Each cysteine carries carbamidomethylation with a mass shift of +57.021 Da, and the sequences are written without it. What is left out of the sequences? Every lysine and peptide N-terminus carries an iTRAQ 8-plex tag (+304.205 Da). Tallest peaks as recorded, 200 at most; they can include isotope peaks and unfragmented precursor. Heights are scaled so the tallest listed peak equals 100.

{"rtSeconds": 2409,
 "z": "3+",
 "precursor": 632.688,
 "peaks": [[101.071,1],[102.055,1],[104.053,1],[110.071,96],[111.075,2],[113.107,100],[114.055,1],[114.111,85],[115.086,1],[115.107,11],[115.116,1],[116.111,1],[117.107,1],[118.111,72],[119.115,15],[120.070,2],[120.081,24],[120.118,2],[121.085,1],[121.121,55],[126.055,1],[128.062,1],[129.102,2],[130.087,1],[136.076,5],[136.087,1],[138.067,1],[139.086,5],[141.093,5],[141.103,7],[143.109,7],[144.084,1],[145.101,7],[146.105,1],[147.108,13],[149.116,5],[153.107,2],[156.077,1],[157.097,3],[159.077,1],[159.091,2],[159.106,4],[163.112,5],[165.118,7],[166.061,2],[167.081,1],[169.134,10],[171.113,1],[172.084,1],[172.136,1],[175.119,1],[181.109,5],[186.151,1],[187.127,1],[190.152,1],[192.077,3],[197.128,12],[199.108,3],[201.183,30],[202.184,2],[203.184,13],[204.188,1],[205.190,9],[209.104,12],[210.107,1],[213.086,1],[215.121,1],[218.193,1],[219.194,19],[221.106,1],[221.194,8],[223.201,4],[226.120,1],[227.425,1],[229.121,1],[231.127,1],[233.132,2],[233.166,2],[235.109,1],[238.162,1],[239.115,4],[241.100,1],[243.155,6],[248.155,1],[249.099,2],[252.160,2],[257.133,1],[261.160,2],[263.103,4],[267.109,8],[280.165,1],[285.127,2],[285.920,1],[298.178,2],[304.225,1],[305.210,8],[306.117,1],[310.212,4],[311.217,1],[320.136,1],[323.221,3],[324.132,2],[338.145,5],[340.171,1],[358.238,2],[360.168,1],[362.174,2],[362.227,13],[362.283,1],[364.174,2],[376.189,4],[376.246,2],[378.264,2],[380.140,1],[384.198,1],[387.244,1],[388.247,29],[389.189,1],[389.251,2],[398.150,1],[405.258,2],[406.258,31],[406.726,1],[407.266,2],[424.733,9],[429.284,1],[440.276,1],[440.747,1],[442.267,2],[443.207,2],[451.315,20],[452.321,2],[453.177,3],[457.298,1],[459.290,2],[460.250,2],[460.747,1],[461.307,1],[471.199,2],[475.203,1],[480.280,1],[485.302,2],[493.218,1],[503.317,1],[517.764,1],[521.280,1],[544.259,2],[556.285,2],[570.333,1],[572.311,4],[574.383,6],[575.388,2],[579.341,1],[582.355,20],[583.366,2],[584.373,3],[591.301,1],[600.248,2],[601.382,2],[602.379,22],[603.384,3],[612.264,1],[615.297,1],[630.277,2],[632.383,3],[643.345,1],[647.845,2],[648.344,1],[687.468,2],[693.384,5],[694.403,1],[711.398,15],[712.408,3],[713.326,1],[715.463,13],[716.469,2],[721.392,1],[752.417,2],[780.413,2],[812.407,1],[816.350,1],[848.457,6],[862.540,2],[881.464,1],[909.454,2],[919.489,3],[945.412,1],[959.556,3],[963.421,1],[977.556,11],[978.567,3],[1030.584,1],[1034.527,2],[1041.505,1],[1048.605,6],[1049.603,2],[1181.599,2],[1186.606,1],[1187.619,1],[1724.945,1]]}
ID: TPVLFDAHEMK [99%]
Mods: only the fixed ones
Calculated monoisotopic mass: 1895.0436 Da
Explained intensity: 67%
Bond coverage: 10 of 10
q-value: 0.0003
Assigned peaks: Imm-E = 102.06 | Imm-M = 104.05 | Imm-H = 110.07 | Imm-H iso1 = 111.08 | tag reporter = 113.11 | tag reporter = 114.11 | tag reporter = 115.11 | tag reporter = 115.12 | tag reporter = 116.11 | tag reporter = 117.11 | tag reporter = 118.11 | tag reporter = 119.12 | tag reporter = 120.12 | tag reporter = 121.12 | internal-PV-CO = 169.13 | internal-AH-CO = 181.11 | internal-PV = 197.13 | internal-AH = 209.10 | internal-AH iso1 = 210.11 | internal-LF-CO = 233.17 | internal-FD-CO = 235.11 | internal-HE-CO = 239.12 | internal-HE-H2O = 249.10 | internal-LF = 261.16 | internal-FD = 263.10 | internal-HE = 267.11 | intact tag = 305.21 | internal-PVL = 310.21 | internal-PVL iso1 = 311.22 | internal-AHE-H2O = 320.14 | internal-DAH = 324.13 | internal-AHE = 338.15 | a1 = 378.26 | internal-HEM-H2O = 380.14 | internal-HEM = 398.15 | b1 = 406.26 | b1 iso1 = 407.27 | y4^2+ = 424.73 | y1 = 451.32 | y1 iso1 = 452.32 | y5^2+ = 460.25 | y5^2+ iso1 = 460.75 | internal-FDAH = 471.20 | b2-H2O = 485.30 | b2 = 503.32 | y6^2+ = 517.76 | a3 = 574.38 | a3 iso1 = 575.39 | y2 = 582.36 | b3-H2O = 584.37 | y7^2+ = 591.30 | b3 = 602.38 | b3 iso1 = 603.38 | internal-PVLFDA = 643.35 | y8^2+ = 647.85 | y8^2+ iso1 = 648.34 | a4 = 687.47 | y3-H2O = 693.38 | y3 = 711.40 | y3 iso1 = 712.41 | b4 = 715.46 | b4 iso1 = 716.47 | y4 = 848.46 | b5 = 862.54 | y5 = 919.49 | b6-H2O = 959.56 | b6 = 977.56 | b6 iso1 = 978.57 | b7-H2O = 1030.58 | y6 = 1034.53 | b7 = 1048.61 | b7 iso1 = 1049.60 | y7 = 1181.60

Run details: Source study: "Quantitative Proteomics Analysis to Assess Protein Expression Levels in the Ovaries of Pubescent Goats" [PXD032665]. organism=Capra hircus. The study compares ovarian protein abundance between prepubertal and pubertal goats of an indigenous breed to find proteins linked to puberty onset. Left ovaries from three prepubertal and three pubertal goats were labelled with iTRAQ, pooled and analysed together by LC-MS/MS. Sample details: strain: Anhui white goat; material: ovary; itraq mix: prepubertal and pubertal ovaries. The digesting enzyme was trypsin. MS instrument: Q Exactive HF.